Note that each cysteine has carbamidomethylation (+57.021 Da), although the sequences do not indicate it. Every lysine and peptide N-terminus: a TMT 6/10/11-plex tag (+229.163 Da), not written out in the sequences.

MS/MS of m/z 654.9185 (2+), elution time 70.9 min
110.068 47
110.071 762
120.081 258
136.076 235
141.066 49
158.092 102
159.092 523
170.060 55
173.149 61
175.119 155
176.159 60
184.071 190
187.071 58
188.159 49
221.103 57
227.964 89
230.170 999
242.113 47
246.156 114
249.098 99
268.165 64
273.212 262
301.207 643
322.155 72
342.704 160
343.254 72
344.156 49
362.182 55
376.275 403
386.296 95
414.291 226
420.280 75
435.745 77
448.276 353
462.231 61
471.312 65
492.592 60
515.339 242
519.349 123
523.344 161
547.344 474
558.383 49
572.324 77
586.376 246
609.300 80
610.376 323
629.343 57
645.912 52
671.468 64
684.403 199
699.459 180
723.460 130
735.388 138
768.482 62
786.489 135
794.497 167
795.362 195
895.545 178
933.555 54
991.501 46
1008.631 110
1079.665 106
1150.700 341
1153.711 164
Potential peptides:
1. AITALSFK, secure, 99%
Modifications: only the fixed ones
Formula: C56[13C]8H107N11[15N]2O15
Monoisotopic mass: 1307.8219 Da
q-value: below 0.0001
Neutral mass: 1307.822 Da
Order not shown by the fragments: none
Assignments: 376.275 y1+; 523.344 y2+; 610.376 y3+; 723.460 y4+; 794.497 y5+; 895.545 y6+; 448.276 y6++; 1008.631 y7+; 301.207 b1+; 414.291 b2+; 515.339 b3+; 586.376 b4+; 699.459 b5+; 786.489 b6+; 933.555 b7+; 768.482 b6-H2O+; 273.212 a1+; 386.296 a2+; 558.383 a4+; 671.468 a5+; 645.912 parent-H2O++; 120.081 Imm-F; 230.170 cleaved tag

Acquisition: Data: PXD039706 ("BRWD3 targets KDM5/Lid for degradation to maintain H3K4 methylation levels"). Sample source (organism): Drosophila melanogaster. Sample conditions: material: embryos; time: 18-24 h after egg laying; extract: anti-HA immunoprecipitation; mixed conditions: BRWD3-HA IP and Oregon-R control IP, 3 replicates each. The protease here was trypsin. Instrument: Orbitrap Fusion; fragmentation: HCD.